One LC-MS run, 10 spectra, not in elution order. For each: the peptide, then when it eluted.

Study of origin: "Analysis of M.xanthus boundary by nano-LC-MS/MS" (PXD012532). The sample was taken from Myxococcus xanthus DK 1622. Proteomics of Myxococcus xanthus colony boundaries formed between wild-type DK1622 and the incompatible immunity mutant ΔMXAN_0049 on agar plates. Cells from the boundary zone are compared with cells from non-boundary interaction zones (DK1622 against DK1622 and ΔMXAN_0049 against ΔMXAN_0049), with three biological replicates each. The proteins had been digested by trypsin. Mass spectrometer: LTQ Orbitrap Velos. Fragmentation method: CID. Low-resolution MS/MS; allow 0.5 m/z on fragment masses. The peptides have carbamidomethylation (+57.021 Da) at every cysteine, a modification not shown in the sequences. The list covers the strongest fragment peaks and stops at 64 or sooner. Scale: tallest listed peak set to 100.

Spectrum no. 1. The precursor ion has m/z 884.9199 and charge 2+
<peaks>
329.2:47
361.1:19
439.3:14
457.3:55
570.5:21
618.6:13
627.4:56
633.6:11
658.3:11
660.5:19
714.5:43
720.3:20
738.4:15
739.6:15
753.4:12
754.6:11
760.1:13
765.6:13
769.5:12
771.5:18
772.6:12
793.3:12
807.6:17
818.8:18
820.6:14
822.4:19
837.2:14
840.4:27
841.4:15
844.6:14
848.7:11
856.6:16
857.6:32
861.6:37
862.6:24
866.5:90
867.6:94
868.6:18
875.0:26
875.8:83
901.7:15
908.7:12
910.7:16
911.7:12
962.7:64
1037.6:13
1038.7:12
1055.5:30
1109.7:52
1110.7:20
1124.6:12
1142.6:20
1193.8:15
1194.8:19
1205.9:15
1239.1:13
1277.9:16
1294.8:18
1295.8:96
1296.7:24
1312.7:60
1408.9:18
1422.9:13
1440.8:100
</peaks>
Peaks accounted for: b13 at 1440.8 | y12 at 1295.8 | parent-H2O++ at 875.8 | y9 at 962.7 | b12 at 1312.7 | y6 at 627.4 | y4 or b4-NH3 at 457.3 | y10 at 1109.7 | y3 at 329.2 | y7 at 714.5 | y8 at 861.6 | b9 at 1055.5 | y8 iso1 at 862.6 | y12 iso1 at 1296.7 | y5 at 570.5 | y10 iso1 at 1110.7 | b10 at 1142.6 | b3 at 361.1 | b6 at 660.5 | y13 at 1408.9 | b12-H2O at 1294.8 | y8-NH3 at 844.6 | y4-H2O at 439.3 | b9-H2O at 1037.6 | b10-H2O at 1124.6
Possible sequences:
1. NDMLGEFTFSGIQPGR, probability 99%
Eluted at 89.9 min

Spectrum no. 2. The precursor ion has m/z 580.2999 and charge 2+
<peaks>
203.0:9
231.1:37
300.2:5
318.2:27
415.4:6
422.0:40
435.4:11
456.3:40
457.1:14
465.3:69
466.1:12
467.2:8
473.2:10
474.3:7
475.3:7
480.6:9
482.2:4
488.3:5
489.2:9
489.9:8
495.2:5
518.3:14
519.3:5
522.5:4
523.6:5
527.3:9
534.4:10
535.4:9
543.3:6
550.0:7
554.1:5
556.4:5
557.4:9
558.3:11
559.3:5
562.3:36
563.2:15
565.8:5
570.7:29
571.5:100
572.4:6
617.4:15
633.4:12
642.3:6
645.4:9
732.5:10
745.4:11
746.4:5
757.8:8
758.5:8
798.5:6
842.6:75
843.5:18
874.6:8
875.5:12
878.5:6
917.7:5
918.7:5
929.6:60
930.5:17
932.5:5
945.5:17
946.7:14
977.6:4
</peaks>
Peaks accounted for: parent-H2O++ at 571.5 | y8 at 842.6 | y9++ at 465.3 | y9 at 929.6 | y9-H2O++ at 456.3 | y8++ at 422.0 | b2 at 231.1 | b3 at 318.2 | y8 iso1 at 843.5 | y9 iso1 at 930.5 | y5 at 617.4 | y4 at 518.3 | y7 at 745.4 | a2 at 203.0 | b6 at 543.3 | b7 at 642.3 | y4 iso1 at 519.3 | y7 iso1 at 746.4
Possible sequences:
1. TESPGAVETLR, probability 95%
Eluted at 47.1 min

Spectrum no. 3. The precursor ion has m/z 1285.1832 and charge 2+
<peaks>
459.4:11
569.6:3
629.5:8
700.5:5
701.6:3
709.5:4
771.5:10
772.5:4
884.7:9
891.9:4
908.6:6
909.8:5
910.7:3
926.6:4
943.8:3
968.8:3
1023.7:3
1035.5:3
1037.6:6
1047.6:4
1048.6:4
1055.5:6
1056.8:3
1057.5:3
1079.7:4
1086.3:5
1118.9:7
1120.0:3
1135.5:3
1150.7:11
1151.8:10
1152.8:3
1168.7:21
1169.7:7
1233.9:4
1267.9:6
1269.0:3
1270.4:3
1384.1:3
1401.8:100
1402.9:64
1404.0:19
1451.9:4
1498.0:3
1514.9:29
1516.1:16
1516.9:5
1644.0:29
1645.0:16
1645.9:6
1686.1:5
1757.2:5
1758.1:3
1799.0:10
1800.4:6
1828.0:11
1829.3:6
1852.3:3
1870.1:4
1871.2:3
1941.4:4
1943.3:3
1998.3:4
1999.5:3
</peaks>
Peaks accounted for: y15 at 1401.8 | y15 iso1 at 1402.9 | y17 at 1644.0 | y16 at 1514.9 | b12 at 1168.7 | y17 iso1 at 1645.0 | y19 at 1828.0 | b12-H2O at 1150.7 | y5 at 459.4 | y9 at 771.5 | b18 at 1799.0 | y10 at 884.7 | y7 at 629.5 | b12 iso1 at 1169.7 | y12 at 1118.9 | b11 at 1055.5 | b10-H2O at 908.6 | b11-H2O at 1037.6 | y8 at 700.5 | y18 at 1757.2 | y13 at 1233.9 | b19 at 1870.1 | y9 iso1 at 772.5 | b15 at 1451.9 | b21 at 1998.3 | y11 at 1047.6 | b10 at 926.6 | y18 iso1 at 1758.1 | y20 at 1943.3 | b19 iso1 at 1871.2 | y24++ at 1135.5 | y12 iso1 at 1120.0
Possible sequences:
1. AQTVGIGDAIELPADAYIAAGLPGTGK, probability 99%
Eluted at 94.3 min

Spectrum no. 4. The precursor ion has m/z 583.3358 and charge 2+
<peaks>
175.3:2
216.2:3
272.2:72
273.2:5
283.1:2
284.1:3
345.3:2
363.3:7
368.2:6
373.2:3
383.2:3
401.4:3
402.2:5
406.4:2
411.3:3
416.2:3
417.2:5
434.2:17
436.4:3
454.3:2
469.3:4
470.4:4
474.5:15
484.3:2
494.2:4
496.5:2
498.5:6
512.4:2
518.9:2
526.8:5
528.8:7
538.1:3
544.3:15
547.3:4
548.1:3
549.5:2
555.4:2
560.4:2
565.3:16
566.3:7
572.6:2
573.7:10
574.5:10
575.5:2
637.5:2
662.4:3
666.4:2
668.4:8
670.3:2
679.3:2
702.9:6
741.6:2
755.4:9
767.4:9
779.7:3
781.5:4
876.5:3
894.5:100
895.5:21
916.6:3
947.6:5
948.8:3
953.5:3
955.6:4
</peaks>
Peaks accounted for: b9 at 894.5 | y2 at 272.2 | b9 iso1 at 895.5 | parent-H2O++ at 574.5 | y7 at 755.4 | y6 at 668.4 | y10++ at 526.8 | y9 at 955.6 | b9-H2O at 876.5 | a4 at 383.2 | b4 at 411.3 | y1 at 175.3 | b7 at 666.4
Possible sequences:
1. LPTVSPAIDPR, probability 99%
Eluted at 58.8 min

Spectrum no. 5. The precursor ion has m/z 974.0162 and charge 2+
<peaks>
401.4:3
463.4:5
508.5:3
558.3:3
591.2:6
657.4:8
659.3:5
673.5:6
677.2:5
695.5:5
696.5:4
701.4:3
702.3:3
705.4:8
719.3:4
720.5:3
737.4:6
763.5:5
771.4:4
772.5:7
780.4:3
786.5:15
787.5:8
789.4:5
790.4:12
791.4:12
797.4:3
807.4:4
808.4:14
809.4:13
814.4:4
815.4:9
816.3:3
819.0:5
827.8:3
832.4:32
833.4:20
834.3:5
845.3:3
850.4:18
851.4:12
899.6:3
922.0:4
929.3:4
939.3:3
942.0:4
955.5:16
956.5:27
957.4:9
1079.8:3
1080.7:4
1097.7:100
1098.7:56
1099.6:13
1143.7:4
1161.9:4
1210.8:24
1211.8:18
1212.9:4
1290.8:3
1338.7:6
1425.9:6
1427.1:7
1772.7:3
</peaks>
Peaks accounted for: y9 at 1097.7 | y9 iso1 at 1098.7 | b7-H2O at 832.4 | y10 at 1210.8 | y10 iso1 at 1211.8 | b7 at 850.4 | y6 at 786.5 | b7 iso1 at 851.4 | y6 iso1 at 787.5 | y5 at 657.4 | y11 at 1338.7 | b6 at 737.4 | y12 at 1425.9 | b5-H2O at 591.2 | b6-H2O at 719.3 | b10-H2O at 1143.7 | y3 at 401.4 | y9-H2O at 1079.8 | y7 at 899.6
Possible sequences:
1. EYTQSQLPTLEQQLLR, probability 99%
Eluted at 85.5 min

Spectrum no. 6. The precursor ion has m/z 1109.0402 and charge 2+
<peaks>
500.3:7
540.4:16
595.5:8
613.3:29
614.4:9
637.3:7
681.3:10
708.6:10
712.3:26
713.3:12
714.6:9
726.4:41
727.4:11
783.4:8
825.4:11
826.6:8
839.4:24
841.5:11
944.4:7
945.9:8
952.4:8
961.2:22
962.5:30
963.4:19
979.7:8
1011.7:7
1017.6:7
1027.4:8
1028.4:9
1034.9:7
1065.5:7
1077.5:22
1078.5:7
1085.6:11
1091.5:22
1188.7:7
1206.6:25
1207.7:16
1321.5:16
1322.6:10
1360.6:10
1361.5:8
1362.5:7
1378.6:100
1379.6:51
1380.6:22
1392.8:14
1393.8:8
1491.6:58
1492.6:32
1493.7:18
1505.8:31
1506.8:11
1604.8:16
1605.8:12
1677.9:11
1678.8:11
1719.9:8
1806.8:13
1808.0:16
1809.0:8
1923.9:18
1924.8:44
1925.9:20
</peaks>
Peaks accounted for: y12 at 1378.6 | y13 at 1491.6 | y12 iso1 at 1379.6 | b7 at 726.4 | y13 iso1 at 1492.6 | b14 at 1505.8 | y8 at 962.5 | b6 at 613.3 | y6 at 712.3 | y10 at 1206.6 | b8 at 839.4 | y9 at 1077.5 | y8 iso1 at 963.4 | b18 at 1923.9 | y11 at 1321.5 | y4 at 540.4 | y14 at 1604.8 | y10 iso1 at 1207.7 | b13 at 1392.8 | y16 at 1806.8 | y6 iso1 at 713.3 | y14 iso1 at 1605.8 | b16 at 1677.9 | b16 iso1 at 1678.8 | b7 iso1 at 727.4 | y7 at 825.4 | b14 iso1 at 1506.8 | y12-H2O at 1360.6 | y11 iso1 at 1322.6 | b6 iso1 at 614.4 | y15 at 1719.9 | b6-H2O at 595.5 | b13 iso1 at 1393.8 | y9 iso1 at 1078.5 | y8-H2O at 944.4 | y5-H2O at 637.3 | b10 at 1011.7
Possible sequences:
1. IAILSDILGDEDHLGDMDFK, probability 99%
Eluted at 97.2 min

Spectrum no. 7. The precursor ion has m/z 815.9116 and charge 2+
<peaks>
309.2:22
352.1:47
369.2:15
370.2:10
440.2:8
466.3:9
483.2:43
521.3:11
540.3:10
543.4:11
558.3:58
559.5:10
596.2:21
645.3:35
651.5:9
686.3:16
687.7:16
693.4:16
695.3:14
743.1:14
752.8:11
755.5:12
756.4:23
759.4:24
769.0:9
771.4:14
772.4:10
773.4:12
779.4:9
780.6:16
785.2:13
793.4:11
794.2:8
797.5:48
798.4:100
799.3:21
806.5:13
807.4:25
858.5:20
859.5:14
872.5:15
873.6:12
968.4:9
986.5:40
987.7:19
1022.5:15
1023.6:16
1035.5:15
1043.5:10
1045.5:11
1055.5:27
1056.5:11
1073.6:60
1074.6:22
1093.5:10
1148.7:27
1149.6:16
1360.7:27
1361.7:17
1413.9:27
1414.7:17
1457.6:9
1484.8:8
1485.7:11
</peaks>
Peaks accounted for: b9 at 1073.6 | y6 at 558.3 | b4 at 483.2 | b8 at 986.5 | y7 at 645.3 | b9-H2O at 1055.5 | y11 at 1148.7 | y13 at 1360.7 | b6 at 759.4 | y8-NH3 at 756.4 | b9 iso1 at 1074.6 | b5 at 596.2 | b7 at 858.5 | y13 iso1 at 1361.7 | y11 iso1 at 1149.6 | y10 at 1035.5 | y9 at 872.5 | b7 iso1 at 859.5 | y8 at 773.4 | b9-H2O iso1 at 1056.5 | y6-H2O at 540.3 | b8-H2O at 968.4 | b14 at 1484.8
Possible sequences:
1. NRPDIYVQSPGGEAK, probability 99%
Eluted at 46.8 min

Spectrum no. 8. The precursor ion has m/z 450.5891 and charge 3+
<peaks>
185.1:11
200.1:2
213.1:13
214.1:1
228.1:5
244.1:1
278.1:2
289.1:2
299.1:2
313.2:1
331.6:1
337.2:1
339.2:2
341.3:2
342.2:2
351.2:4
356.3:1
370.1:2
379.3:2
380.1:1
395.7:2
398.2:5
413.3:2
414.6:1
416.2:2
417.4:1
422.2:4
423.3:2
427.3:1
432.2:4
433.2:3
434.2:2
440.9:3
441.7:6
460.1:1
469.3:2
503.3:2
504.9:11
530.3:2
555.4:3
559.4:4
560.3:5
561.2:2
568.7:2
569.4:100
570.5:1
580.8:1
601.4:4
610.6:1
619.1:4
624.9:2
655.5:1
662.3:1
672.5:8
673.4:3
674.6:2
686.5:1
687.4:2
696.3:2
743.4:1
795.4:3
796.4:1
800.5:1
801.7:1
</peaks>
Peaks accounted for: y10++ at 569.4 | b2 at 213.1 | a2 at 185.1 | y9++ at 504.9 | y11++ at 619.1 | b3 at 342.2
Possible sequences:
1. LVEAFKPLYGGR, probability 99%
Eluted at 65.5 min

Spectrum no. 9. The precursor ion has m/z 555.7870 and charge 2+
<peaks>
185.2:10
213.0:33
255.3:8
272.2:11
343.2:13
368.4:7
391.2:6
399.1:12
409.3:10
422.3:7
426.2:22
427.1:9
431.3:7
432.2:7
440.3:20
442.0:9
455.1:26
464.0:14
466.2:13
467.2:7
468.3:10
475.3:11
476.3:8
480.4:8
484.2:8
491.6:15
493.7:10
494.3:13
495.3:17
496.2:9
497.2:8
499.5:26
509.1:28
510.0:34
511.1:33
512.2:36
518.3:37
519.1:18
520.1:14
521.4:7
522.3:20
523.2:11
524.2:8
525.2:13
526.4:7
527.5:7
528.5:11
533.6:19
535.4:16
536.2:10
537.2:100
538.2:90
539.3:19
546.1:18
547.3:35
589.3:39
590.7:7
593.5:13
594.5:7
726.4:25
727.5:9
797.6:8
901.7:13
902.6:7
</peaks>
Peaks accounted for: y6 at 589.3 | y5 at 518.3 | y10++ at 499.5 | y7 at 726.4 | b5 at 522.3 | y9++ at 464.0 | y3-NH3 at 343.2 | b2 at 185.2 | y7 iso1 at 727.5 | y4 at 431.3
Possible sequences:
1. LAEAHASAGQR, probability 99%
Eluted at 29.9 min

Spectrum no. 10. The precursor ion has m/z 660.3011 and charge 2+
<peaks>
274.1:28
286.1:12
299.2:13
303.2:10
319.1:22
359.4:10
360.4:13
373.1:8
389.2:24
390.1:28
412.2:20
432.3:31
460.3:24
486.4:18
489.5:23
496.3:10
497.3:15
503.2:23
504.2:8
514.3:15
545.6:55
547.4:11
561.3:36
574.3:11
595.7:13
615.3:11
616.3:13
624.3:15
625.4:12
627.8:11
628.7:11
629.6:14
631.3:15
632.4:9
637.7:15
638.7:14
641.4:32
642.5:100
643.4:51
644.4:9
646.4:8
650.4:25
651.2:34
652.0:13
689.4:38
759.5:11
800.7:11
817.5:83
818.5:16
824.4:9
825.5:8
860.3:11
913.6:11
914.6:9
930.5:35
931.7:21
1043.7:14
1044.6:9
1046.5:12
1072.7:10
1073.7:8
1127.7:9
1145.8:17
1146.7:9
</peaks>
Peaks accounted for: y7 at 817.5 | y6 at 689.4 | y5 at 561.3 | y8 at 930.5 | parent-H2O++ at 651.2 | b3 at 390.1 | y2 at 274.1 | y4 at 460.3 | y3 at 389.2 | b4 at 503.2 | y8 iso1 at 931.7 | y7 iso1 at 818.5 | b5 at 631.3 | b9 at 1046.5 | b7 at 860.3 | b4 iso1 at 504.2 | b3-NH3 at 373.1
Possible sequences:
1. DNCIQQTADVR, probability 99%
Eluted at 44.2 min